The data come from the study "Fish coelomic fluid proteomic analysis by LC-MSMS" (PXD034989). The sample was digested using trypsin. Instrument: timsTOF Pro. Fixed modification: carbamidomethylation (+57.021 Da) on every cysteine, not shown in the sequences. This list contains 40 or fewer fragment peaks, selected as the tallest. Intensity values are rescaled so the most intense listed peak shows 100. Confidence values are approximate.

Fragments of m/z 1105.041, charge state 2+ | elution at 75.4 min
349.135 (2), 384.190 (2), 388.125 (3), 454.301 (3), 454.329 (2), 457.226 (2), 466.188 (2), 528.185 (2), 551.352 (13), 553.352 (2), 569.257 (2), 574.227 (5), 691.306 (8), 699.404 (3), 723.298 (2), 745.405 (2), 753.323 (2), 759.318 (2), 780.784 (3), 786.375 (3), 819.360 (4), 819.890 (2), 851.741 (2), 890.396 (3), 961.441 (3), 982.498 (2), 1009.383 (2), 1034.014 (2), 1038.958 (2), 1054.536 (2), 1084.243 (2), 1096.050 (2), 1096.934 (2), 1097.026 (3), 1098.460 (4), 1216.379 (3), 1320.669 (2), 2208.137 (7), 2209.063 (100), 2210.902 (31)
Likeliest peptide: GSTCVSVQAACFYNIPPPIK [good, 90%]
Modified residues: only the fixed ones | Calculated monoisotopic mass: 2208.0707 Da | Share of listed intensity explained: 58% | Cleavages seen: 7 of 19 | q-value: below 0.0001 | Observed mass: 2208.067 Da
Fragment annotation: 2209.063 (p), 551.352 (y5), 691.306 (b7), 574.227 (b6-H2O), 819.360 (b8), 890.396 (b9), 961.441 (b10), 388.125 (b4-H2O), 454.301 (y4), 1096.050 (p-H2O++), 982.498 (y17++)